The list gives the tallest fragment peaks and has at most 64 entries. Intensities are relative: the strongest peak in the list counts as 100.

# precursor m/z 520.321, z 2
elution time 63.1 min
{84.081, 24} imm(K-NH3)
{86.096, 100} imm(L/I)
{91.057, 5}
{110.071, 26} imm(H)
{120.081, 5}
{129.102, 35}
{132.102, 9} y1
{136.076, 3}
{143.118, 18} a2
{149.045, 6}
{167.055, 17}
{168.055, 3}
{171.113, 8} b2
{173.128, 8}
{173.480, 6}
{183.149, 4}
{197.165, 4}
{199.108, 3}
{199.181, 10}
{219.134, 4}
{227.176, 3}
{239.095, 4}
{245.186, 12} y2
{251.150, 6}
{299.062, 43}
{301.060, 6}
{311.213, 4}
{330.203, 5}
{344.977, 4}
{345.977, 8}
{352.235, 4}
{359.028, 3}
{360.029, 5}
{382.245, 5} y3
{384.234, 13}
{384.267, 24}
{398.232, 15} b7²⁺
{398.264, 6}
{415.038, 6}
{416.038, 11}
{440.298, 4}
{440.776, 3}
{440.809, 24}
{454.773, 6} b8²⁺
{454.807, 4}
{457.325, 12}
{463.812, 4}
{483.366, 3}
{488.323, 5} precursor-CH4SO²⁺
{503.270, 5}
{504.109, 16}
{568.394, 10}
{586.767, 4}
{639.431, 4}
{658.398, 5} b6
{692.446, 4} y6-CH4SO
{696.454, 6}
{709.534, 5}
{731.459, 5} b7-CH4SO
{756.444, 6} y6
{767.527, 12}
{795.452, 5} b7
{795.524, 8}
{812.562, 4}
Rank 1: GLIKM(+15.99)VHLL (confidence 99%)
Mods: oxidation on M5; Matched intensity: 39%; Backbone bonds with an ion: 5 of 8; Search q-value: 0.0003; Organism: Homo sapiens
Looks chimeric with: ILKKIIPTL, charge 2, m/z 519.87; its peaks: 227.176 -> b2, 330.203 -> y3, 483.366 -> b4, 709.534 -> b6, 812.562 -> y7

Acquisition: The sample analysed here came from Homo sapiens. The sample: run type: fraction series; strain: SK-N-MC expressing HLA-A*02:01; material: cells; health: Ewing sarcoma; treatment: interferon gamma; dose: 100 IU/mL; time: 24 h; extract: HLA class I peptides (bb7.2 immunoprecipitation); fraction: 4. Sample preparation did not include digestion with a protease. Acquisition: HCD on Orbitrap Fusion.